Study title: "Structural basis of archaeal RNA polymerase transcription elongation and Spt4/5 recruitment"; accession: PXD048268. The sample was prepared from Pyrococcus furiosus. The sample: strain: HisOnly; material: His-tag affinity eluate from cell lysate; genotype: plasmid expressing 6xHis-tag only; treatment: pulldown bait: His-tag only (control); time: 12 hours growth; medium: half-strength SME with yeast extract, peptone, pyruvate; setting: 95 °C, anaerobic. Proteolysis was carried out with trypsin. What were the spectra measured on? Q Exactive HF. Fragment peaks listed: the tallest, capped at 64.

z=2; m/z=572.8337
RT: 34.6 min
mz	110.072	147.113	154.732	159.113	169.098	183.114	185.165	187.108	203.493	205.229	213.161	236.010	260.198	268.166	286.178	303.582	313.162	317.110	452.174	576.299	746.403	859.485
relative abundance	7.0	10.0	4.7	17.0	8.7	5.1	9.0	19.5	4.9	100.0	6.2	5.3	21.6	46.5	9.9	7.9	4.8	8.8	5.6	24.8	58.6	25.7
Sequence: VSVIGISNDLK [confident]
PTMs: none
Chemical formula: C50H89N13O17
Monoisotopic mass: 1143.6499 Da
Protein: ORC1-type DNA replication protein (cdc6, P81413)
Observed mass: 1143.653 Da
Residues the ladder does not order: V1-S2, G5-I6, S7-D9
Annotated peaks: 147.113 -> y1 | 260.198 -> y2 | 576.299 -> y5 | 746.403 -> y7 | 859.485 -> y8 | 187.108 -> b2 | 286.178 -> b3 | 169.098 -> b2-H2O | 268.166 -> b3-H2O | 159.113 -> a2 | 185.165 -> VI-CO internal | 213.161 -> VI internal | 317.110 -> SND internal